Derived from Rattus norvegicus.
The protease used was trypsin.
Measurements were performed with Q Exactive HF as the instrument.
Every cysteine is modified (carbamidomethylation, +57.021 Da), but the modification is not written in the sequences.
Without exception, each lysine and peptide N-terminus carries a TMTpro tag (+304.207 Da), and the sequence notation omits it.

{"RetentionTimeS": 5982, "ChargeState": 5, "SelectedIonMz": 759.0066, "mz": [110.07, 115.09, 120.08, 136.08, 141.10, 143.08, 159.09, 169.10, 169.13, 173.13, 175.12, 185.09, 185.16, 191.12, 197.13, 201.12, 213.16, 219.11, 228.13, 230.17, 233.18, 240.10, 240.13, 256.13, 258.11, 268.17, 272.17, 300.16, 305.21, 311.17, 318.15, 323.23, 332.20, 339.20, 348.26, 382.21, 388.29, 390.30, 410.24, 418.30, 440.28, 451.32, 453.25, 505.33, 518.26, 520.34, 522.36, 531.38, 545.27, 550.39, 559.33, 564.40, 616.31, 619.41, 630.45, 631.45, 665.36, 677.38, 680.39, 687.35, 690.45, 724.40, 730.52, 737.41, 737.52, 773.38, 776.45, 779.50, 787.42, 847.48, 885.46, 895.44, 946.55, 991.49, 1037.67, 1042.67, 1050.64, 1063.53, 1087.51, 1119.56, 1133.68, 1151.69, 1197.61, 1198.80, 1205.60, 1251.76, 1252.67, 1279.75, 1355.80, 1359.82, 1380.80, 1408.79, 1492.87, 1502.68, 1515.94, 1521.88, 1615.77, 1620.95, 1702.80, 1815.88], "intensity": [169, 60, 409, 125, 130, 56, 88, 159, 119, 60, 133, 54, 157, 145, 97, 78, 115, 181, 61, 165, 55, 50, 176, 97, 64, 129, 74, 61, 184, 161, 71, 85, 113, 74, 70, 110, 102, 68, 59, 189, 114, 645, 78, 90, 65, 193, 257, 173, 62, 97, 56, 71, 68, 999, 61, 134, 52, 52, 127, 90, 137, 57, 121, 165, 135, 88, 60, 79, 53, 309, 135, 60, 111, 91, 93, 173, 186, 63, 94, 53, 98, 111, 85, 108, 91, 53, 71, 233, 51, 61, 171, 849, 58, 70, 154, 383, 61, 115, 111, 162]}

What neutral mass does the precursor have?
The calculation (m/z − 1.00728) × 5 returns 3789.997 Da.

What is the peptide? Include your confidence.
KPSETQELVQQVLSLATQDSDNPDLRDR 99%

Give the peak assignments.
175.12: y1
559.33: y4
885.46: y7
1087.51: y9
1502.68: y13
1615.77: y14
1702.80: y15
1815.88: y16
737.52: b1
1050.64: b4
1151.69: b5
1279.75: b6
1408.79: b7
1521.88: b8
1620.95: b9
1133.68: b5-H2O
1251.76: a6
1380.80: a7
305.21: tag ion

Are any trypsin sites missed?
The peptide has 1, after R26.